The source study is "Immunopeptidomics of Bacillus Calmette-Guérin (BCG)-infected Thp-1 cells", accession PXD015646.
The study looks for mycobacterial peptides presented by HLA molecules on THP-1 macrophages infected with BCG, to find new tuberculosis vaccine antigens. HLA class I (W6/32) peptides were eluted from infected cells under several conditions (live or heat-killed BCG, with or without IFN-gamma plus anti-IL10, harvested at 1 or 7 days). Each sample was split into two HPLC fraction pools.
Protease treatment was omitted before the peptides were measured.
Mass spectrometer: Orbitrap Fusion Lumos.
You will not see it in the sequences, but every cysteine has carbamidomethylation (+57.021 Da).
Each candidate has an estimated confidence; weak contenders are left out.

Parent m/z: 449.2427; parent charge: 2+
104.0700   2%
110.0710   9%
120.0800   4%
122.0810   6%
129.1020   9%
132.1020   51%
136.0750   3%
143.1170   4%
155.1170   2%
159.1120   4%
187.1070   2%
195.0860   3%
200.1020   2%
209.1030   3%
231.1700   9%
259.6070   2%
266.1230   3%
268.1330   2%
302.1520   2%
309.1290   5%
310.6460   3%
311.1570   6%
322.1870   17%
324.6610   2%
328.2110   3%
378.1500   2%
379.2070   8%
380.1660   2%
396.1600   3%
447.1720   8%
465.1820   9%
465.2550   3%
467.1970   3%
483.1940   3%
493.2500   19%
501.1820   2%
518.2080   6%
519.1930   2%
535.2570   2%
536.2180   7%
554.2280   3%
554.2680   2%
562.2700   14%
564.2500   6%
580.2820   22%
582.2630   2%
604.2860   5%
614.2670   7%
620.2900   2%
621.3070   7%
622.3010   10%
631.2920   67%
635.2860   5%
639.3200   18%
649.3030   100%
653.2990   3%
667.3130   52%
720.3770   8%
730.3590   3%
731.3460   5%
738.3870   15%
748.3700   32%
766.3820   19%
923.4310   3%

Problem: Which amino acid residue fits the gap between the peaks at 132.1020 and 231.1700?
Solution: The peaks are 99.0680 apart, matching valine (V) with residue mass 99.0684.

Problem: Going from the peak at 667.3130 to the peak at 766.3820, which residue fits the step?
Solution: They sit 99.0690 apart, and that matches valine (V) (residue mass 99.0684).

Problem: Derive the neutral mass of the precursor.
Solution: Using (m/z − 1.00728) × 2, the mass is 896.471 Da.

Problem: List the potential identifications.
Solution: IAHGNSSVL
Confidence in the match: almost certain

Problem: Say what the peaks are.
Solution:
imm H: 110.0710
y1: 132.1020
internal-SV-CO: 159.1120
internal-SV: 187.1070
internal-HG: 195.0860
internal-AH: 209.1030
y2: 231.1700
internal-AHG: 266.1230
internal-HGN: 309.1290
b3: 322.1870
b4: 379.2070
internal-AHGN: 380.1660
internal-HGNS: 396.1600
a5: 465.2550
b5: 493.2500
b6-H2O: 562.2700
b6: 580.2820
a7: 639.3200
b7-H2O: 649.3030
b7: 667.3130
a8: 738.3870
b8-H2O: 748.3700
b8: 766.3820

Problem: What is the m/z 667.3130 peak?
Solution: You are looking at b7 at m/z 667.3130, which corresponds to the first 7 residues (IAHGNSS), charge 1+.

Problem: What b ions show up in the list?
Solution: b3, b4, b5, b6, b7 and b8.